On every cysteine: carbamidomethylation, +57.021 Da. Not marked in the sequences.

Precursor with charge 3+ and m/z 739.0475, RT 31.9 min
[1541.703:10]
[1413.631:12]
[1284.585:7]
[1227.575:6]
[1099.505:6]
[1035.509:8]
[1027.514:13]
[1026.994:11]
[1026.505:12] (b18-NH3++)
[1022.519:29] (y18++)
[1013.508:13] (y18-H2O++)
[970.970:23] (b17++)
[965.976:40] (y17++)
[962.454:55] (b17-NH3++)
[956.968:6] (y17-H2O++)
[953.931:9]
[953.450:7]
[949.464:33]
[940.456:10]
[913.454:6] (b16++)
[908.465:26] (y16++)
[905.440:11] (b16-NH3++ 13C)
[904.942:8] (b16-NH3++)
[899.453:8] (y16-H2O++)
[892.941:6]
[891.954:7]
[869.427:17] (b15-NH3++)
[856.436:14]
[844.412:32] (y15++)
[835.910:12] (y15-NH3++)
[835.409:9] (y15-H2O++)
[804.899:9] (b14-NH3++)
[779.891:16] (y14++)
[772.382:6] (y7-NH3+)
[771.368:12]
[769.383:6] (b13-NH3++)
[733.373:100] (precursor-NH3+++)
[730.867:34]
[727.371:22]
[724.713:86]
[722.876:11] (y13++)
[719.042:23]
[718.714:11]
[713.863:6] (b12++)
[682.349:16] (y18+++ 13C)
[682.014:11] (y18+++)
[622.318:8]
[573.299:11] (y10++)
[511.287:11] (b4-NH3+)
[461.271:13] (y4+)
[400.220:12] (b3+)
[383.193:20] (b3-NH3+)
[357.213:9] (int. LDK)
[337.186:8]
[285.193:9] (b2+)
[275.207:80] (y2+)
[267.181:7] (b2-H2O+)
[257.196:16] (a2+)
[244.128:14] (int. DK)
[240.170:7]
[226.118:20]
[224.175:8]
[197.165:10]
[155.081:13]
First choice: [Carbamyl]-KLDKENAIDRAEQAEADKK [low, 50%]; [Carbamyl]-KLDKENALDRAEQAEADKK [low, 50%]
Neutral mass: 2214.121 Da

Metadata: Organism of origin: Homo sapiens. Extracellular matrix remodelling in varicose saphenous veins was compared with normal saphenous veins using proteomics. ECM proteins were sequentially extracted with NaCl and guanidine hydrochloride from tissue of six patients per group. Fragmentation used: HCD.